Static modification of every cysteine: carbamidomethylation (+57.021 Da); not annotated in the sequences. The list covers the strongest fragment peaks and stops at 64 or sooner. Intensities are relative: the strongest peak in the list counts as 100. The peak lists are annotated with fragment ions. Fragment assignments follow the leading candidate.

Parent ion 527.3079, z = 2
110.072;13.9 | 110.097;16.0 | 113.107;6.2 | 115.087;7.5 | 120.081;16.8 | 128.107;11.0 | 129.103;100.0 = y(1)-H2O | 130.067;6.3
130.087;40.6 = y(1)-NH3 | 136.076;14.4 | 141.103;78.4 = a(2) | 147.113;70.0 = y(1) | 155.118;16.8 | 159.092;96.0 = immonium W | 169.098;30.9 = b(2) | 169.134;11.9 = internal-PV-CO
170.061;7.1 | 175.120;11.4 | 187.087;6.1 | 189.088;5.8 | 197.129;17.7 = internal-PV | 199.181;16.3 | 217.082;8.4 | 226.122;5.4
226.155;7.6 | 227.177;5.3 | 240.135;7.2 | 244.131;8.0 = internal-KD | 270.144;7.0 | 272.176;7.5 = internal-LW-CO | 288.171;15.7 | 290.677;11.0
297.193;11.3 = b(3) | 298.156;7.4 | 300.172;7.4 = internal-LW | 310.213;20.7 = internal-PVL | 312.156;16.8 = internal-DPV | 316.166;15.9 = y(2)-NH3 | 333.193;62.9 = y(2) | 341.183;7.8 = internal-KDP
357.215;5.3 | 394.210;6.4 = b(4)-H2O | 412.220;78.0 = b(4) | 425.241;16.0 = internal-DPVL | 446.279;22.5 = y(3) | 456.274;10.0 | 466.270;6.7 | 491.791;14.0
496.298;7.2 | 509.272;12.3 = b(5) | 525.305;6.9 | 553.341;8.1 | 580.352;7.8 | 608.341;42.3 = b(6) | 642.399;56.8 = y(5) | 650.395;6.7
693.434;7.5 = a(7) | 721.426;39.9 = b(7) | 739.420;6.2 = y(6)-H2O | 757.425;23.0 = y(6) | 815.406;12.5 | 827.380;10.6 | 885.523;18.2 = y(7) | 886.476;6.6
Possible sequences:
- (+26.02)-AAKDPVLWK, probability 80%
Precursor neutral mass: 1052.601 Da

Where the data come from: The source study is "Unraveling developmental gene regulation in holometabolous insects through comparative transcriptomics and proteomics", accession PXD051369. In terms of species, the sample is from Bombyx mori. Sample conditions: material: whole animal; time: pupa, day 3 post-pupation; stage: pupa. Proteins were proteolysed with trypsin. The mass spectrometer used was Orbitrap Exploris 480, with HCD as the fragmentation method.